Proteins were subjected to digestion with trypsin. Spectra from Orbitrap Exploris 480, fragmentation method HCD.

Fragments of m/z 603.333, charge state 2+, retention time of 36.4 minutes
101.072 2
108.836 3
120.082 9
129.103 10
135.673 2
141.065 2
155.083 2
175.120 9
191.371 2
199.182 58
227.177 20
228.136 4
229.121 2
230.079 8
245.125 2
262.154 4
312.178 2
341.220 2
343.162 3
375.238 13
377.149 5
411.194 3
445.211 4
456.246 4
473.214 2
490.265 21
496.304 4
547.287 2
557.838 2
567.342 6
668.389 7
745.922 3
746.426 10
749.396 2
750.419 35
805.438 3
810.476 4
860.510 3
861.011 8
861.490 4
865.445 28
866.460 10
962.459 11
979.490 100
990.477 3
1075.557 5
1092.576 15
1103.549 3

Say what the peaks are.
120.082 (imm F), 175.120 (y1), 199.182 (a2), 227.177 (b2), 228.136 (int LN), 229.121 (int LD), 230.079 (int ND), 245.125 (y2-NH3), 262.154 (y2), 341.220 (b3), 343.162 (int LND), 375.238 (y3), 377.149 (int NDF), 456.246 (b4), 490.265 (y4), 750.419 (y6), 865.445 (y7), 962.459 (y8-NH3), 979.490 (y8), 1075.557 (y9-NH3), 1092.576 (y9)

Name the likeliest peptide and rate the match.
LLNDFLDLSR, very high

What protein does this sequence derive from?
histidine kinase (C3Y92_14170, A0A4P6HMN0, Solidesulfovibrio carbinolicus), residues 512 to 521.

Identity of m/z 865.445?
m/z 865.445 is y7: the last 7 residues (DFLDLSR), charge 1+.